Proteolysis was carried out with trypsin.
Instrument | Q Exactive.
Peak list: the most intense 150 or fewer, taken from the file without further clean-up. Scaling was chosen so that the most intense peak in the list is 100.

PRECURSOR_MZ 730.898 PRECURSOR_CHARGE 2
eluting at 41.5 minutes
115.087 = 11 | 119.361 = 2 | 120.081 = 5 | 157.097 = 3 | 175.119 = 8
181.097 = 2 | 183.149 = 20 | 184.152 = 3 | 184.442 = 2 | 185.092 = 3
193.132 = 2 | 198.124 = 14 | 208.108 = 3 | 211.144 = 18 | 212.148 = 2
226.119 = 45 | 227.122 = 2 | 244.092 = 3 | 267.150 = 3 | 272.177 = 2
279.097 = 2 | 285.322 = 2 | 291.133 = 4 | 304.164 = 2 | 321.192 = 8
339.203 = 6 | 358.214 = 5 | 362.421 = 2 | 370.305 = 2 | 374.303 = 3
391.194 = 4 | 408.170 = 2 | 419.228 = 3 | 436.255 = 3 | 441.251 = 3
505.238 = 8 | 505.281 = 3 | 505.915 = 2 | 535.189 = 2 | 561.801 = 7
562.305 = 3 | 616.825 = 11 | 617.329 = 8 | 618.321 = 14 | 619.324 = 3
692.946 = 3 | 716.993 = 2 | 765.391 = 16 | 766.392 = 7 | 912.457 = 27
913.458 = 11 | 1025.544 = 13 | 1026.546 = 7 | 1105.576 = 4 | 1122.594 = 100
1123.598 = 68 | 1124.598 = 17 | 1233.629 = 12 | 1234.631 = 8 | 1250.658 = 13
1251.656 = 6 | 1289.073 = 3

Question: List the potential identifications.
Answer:
#1 IPQPLFFINSER (confidence 99%)

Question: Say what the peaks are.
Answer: F immonium (120.08), y1 (175.12), a2 (183.15), a2 M+1 (184.15), b2-H2O (193.13), internal-PQ-CO (198.12), b2 (211.14), b2 M+1 (212.15), internal-PQ (226.12), internal-PQ M+1 (227.12), y2 (304.16), b3-H2O (321.19), b3 (339.20), internal-PLF (358.21), y3 (391.19), b4-NH3 (419.23), b4 (436.26), y4 (505.24), internal-PLFF (505.28), y9++ (561.80), y9++ M+1 (562.31), y10-H2O++ (616.83), y10-H2O++ M+1 (617.33), y5 (618.32), y5 M+1 (619.32), y6 (765.39), y6 M+1 (766.39), y7 (912.46), y7 M+1 (913.46), y8 (1025.54), y8 M+1 (1026.55), y9-NH3 (1105.58), y9 (1122.59), y9 M+1 (1123.60), y9 M+2 (1124.60), y10-NH3 (1233.63), y10-NH3 M+1 (1234.63), y10 (1250.66), y10 M+1 (1251.66)

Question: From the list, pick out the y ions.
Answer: y1, y2, y3, y4, y5, y6, y7, y8, y9 and y10.

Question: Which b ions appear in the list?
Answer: b2, b3 and b4.

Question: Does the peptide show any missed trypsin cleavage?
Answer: The peptide contains none.

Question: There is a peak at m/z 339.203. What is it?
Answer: That's b3 at m/z 339.203, in other words the first 3 residues (IPQ), charge 1+.